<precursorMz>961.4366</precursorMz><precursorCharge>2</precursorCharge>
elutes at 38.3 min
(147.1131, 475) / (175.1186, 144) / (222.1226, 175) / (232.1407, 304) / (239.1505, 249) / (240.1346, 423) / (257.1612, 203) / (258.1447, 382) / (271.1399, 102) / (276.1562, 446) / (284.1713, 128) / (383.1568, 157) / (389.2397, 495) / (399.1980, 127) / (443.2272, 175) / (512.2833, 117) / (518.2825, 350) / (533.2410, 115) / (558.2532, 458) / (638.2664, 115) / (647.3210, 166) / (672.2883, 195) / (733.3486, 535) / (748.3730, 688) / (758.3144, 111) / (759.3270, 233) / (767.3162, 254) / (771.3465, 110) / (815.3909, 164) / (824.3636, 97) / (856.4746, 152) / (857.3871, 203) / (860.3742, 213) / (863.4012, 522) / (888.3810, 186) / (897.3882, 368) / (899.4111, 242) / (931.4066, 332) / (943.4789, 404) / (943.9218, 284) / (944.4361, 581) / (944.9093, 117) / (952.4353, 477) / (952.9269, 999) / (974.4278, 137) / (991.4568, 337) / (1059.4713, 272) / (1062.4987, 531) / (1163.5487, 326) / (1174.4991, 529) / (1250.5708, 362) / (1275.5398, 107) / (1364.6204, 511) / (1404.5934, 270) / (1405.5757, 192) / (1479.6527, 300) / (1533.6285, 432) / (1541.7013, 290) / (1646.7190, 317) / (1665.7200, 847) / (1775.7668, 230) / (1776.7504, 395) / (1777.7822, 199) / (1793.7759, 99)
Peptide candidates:
  KQGEDNSTAQDTEELEK (99%)
Molecular formula: C76H124N22O36
Mass error: +2.0 ppm
Share of listed intensity explained: 75%
Bond coverage: 15 of 16
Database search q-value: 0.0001
From protein: Protein LYRIC (MTDH, Q86UE4)
Order not fixed by the main ion series: G3-E4
Fragment ions: 147.11 y1 +K, 276.16 y2 +E, 389.24 y3 +L, 518.28 y4 +E, 647.32 y5 +E, 748.37 y6 +T, 863.40 y7 +D, 991.46 y8 +Q, 1062.50 y9 +A, 1163.55 y10 +T, 1250.57 y11 +S, 1364.62 y12 +N, 1479.65 y13 +D, 1665.72 y15 +GE, 1793.78 y16 +Q, 897.39 y16(2+), 257.16 b2 +KQ, 443.23 b4 +GE, 558.25 b5 +D, 672.29 b6 +N, 759.33 b7 +S, 860.37 b8 +T, 931.41 b9 +A, 1059.47 b10 +Q, 1174.50 b11 +D, 1275.54 b12 +T, 1404.59 b13 +E, 1533.63 b14 +E, 767.32 b14(2+), 1646.72 b15 +L, 1775.77 b16 +E, 888.38 b16(2+), 258.14 y2-18, 974.43 y8-17, 824.36 y15-18(2+), 1776.75 y16-17, 239.15 b2-18, 240.13 b2-17, 758.31 b14-18(2+), 952.44 precursor-18(2+), 952.93 precursor-17(2+)

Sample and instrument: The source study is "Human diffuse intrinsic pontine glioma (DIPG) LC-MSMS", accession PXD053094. This one is from Homo sapiens. The sample: material: anti-Flag immunoprecipitate from whole-cell lysate; extract: Flag affinity pull-down, SDS-PAGE gel bands. The peptides come from proteins digested with trypsin. Spectra were acquired by HCD fragmentation; the instrument was Q Exactive HF.